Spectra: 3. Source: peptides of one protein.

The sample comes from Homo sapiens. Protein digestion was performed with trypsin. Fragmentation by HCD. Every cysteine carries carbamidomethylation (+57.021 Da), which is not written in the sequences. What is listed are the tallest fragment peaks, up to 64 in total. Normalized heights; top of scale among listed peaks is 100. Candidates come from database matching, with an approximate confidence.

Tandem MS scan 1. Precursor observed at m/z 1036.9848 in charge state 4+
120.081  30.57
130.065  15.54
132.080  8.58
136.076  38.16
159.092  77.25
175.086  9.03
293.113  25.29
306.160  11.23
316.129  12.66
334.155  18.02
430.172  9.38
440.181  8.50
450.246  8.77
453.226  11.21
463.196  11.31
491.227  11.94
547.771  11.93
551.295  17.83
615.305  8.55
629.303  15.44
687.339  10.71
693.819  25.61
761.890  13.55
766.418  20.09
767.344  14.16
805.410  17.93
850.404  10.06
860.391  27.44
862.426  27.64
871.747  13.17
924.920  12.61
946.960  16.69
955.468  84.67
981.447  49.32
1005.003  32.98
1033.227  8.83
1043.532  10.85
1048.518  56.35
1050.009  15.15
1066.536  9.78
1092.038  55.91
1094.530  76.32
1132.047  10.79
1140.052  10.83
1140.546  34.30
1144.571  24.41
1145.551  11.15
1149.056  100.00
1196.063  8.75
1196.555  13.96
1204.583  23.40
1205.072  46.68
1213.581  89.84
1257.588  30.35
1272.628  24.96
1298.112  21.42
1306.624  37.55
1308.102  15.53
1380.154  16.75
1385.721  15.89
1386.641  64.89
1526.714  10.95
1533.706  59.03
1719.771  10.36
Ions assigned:
| m/z | ion |
|---|---|
| 450.246 | y3 +FQR |
| 551.295 | y4 +T |
| 766.418 | y6 +SK |
| 1043.532 | y8 +NY |
| 1144.571 | y9 +T |
| 1272.628 | y10 +Q |
| 1385.721 | y11 +L |
| 761.890 | y12^2+ +H |
| 805.410 | y13^2+ +S |
| 862.426 | y14^2+ +N |
| 955.468 | y15^2+ +W |
| 1005.003 | y16^2+ +V |
| 1048.518 | y17^2+ +S |
| 1092.038 | y18^2+ +S |
| 1149.056 | y19^2+ +N |
| 1213.581 | y20^2+ +E |
| 1306.624 | y21^2+ +W |
| 1380.154 | y22^2+ +F |
| 687.339 | b6 |
| 850.404 | b7 +Y |
| 981.447 | b8 +M |
| 491.227 | b8^2+ |
| 1094.530 | b9 +I |
| 547.771 | b9^2+ |
| 1257.588 | b10 +Y |
| 629.303 | b10^2+ |
| 1386.641 | b11 +E |
| 693.819 | b11^2+ |
| 1533.706 | b12 +F |
| 767.344 | b12^2+ |
| 1719.771 | b13 +W |
| 860.391 | b13^2+ |
| 924.920 | b14^2+ +E |
| 946.960 | y15-17^2+ |
| 1140.052 | y19-18^2+ |
| 1140.546 | y19-17^2+ |
| 1204.583 | y20-18^2+ |
| 1205.072 | y20-17^2+ |
| 1298.112 | y21-17^2+ |
| 1066.536 | a9 |
| 293.113 | internal YE |
| 306.160 | internal FW-28 |
| 316.129 | internal WE |
| 334.155 | internal FW |
| 430.172 | internal WEN |
| 440.181 | internal YEF |
| 463.196 | internal EFW |
| 120.081 | immonium F |
| 136.076 | immonium Y |
| 159.092 | immonium W |
Possible identities:
  LSNESRYMIYEFWENSSVWNSHLQTNYSKTFQR (confident, 99%)

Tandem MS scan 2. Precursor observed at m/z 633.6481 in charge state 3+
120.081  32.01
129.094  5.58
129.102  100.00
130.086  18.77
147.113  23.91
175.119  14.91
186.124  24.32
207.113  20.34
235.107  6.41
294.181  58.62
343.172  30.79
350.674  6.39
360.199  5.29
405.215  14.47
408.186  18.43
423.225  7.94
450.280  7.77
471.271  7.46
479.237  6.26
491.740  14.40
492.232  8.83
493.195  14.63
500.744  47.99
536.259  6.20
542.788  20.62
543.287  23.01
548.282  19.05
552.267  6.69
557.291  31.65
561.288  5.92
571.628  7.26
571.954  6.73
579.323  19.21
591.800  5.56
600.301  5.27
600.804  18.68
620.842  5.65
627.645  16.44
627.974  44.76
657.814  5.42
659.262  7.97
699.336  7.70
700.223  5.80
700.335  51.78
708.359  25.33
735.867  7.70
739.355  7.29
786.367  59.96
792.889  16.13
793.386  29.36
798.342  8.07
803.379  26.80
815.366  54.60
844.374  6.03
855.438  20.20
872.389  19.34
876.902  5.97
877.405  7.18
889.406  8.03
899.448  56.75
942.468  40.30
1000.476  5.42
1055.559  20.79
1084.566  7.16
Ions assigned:
| m/z | ion |
|---|---|
| 147.113 | y1 +K |
| 294.181 | y2 +F |
| 423.225 | y3 +E |
| 552.267 | y4 +E |
| 699.336 | y5 +F |
| 786.367 | y6 +S |
| 899.448 | y7 +L |
| 1084.566 | y9 +GK |
| 542.788 | y9^2+ |
| 600.301 | y10^2+ +D |
| 657.814 | y11^2+ +D |
| 343.172 | b3 +RAD |
| 471.271 | b4 +K |
| 700.335 | b6 +ND |
| 350.674 | b6^2+ |
| 815.366 | b7 +D |
| 408.186 | b7^2+ |
| 872.389 | b8 +G |
| 1000.476 | b9 +K |
| 500.744 | b9^2+ |
| 557.291 | b10^2+ +L |
| 600.804 | b11^2+ +S |
| 803.379 | b14^2+ +FEE |
| 129.102 | y1-18 |
| 130.086 | y1-17 |
| 405.215 | y3-18 |
| 798.342 | b7-17 |
| 491.740 | b9-18^2+ |
| 492.232 | b9-17^2+ |
| 548.282 | b10-18^2+ |
| 591.800 | b11-18^2+ |
| 627.645 | precursor-18^3+ |
| 627.974 | precursor-17^3+ |
| 186.124 | internal GK |
| 207.113 | internal SF-28 |
| 235.107 | internal SF |
| 493.195 | internal SFEE |
| 120.081 | immonium F |
| 543.287 | y9^2+ 13C |
Possible identities:
  RADKNDDGKLSFEEFK (confident, 99%)

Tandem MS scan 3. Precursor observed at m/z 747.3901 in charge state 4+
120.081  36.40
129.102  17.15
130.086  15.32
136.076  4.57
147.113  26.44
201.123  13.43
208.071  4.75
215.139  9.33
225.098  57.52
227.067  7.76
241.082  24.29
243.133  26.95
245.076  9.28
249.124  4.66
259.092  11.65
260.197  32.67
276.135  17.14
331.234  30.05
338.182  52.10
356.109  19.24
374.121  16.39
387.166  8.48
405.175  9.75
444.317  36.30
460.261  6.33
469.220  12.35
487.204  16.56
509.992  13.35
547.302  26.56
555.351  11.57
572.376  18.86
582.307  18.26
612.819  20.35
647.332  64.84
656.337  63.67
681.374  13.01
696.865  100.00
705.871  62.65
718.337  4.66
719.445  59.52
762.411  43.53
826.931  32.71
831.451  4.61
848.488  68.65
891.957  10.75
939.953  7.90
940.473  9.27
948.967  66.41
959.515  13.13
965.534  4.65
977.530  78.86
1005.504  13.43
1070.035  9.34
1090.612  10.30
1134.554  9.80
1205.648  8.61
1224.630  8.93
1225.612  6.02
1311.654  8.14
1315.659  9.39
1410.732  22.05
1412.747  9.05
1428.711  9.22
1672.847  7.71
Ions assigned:
| m/z | ion |
|---|---|
| 147.113 | y1 +K |
| 260.197 | y2 +L |
| 331.234 | y3 +A |
| 444.317 | y4 +L |
| 572.376 | y5 +Q |
| 719.445 | y6 +F |
| 848.488 | y7 +E |
| 977.530 | y8 +E |
| 1090.612 | y9 +L |
| 1205.648 | y10 +D |
| 225.098 | b2 +SH |
| 338.182 | b3 +I |
| 469.220 | b4 +M |
| 582.307 | b5 +L |
| 681.374 | b6 +V |
| 965.534 | b8 +QR |
| 547.302 | b9^2+ +Q |
| 1224.630 | b10 +M |
| 612.819 | b10^2+ |
| 1311.654 | b11 +S |
| 656.337 | b11^2+ |
| 1410.732 | b12 +V |
| 705.871 | b12^2+ |
| 762.411 | b13^2+ +I |
| 826.931 | b14^2+ +E |
| 948.967 | b16^2+ +ED |
| 1005.504 | b17^2+ +L |
| 1070.035 | b18^2+ +E |
| 1134.554 | b19^2+ +E |
| 129.102 | y1-18 |
| 130.086 | y1-17 |
| 555.351 | y5-17 |
| 959.515 | y8-18 |
| 647.332 | b11-18^2+ |
| 696.865 | b12-18^2+ |
| 215.139 | internal IE-28 |
| 227.067 | internal ED-18 |
| 241.082 | internal EE-18 |
| 243.133 | internal IE |
| 245.076 | internal ED |
| 259.092 | internal EE |
| 276.135 | internal FQ |
| 356.109 | internal EED-18 |
| 374.121 | internal EED |
| 387.166 | internal EFQ-18 |
| 405.175 | internal EFQ |
| 487.204 | internal IEED |
| 120.081 | immonium F |
Possible identities:
  SHIMLVQRQMSVIEEDLEEFQLALK (confident, 99%)

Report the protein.
N-terminal EF-hand calcium-binding protein 1 (NECAB1, Q8N987).

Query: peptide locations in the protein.
RADKNDDGKLSFEEFK (37-52), SHIMLVQRQMSVIEEDLEEFQLALK (249-273), LSNESRYMIYEFWENSSVWNSHLQTNYSKTFQR (293-325).

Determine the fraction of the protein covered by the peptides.
74 of 351 residues covered (21%).